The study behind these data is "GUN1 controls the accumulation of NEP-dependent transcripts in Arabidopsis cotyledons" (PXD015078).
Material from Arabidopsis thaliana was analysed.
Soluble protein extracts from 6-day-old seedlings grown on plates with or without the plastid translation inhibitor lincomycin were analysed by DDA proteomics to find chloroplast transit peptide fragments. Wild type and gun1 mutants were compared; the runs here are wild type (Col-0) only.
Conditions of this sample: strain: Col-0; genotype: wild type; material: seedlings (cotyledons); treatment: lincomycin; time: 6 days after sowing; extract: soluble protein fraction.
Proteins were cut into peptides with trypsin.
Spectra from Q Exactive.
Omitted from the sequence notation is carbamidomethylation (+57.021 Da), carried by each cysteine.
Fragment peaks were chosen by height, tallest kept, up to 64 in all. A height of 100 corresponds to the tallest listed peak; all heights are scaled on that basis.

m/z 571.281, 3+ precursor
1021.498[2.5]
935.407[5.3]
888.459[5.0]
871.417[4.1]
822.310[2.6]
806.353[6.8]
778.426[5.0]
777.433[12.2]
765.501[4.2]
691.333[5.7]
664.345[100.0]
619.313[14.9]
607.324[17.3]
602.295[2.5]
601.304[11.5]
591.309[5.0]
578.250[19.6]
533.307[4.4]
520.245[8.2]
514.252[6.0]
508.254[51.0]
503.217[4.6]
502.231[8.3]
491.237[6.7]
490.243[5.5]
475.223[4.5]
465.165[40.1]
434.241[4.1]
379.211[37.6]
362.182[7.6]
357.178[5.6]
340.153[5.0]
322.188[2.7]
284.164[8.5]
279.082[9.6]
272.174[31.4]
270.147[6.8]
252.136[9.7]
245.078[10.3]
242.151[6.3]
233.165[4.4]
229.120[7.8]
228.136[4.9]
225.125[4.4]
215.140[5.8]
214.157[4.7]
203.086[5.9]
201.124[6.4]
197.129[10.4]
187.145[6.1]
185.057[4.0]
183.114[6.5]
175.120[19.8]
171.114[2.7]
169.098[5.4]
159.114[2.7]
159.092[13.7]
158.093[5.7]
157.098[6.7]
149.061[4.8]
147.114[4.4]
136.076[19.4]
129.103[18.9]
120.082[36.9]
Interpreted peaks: 175.12 = y1 | 322.19 = y2 | 379.21 = y3 | 508.25 = y4 | 607.32 = y5 | 664.35 = y6 | 777.43 = y7 | 1021.50 = y9 | 279.08 = b2 | 465.17 = b3 | 578.25 = b4 | 691.33 = b5 | 806.35 = b6 | 935.41 = b7 | 158.09 = y1-NH3 | 362.18 = y3-NH3 | 490.24 = y4-H2O | 888.46 = y8-H2O | 514.25 = b4-CH4SO | 129.10 = int. GV-CO | 157.10 = int. GV | 171.11 = int. LG | 201.12 = int. ID-CO | 229.12 = int. ID | 245.08 = int. DE | 120.08 = imm. F | 159.09 = imm. W
Best hit: M[Oxidation]MWLIDELGVEGFR [0.65]; or MM[Oxidation]WLIDELGVEGFR [0.35]
The fragments leave the site open.
Observed mass: 1710.821 Da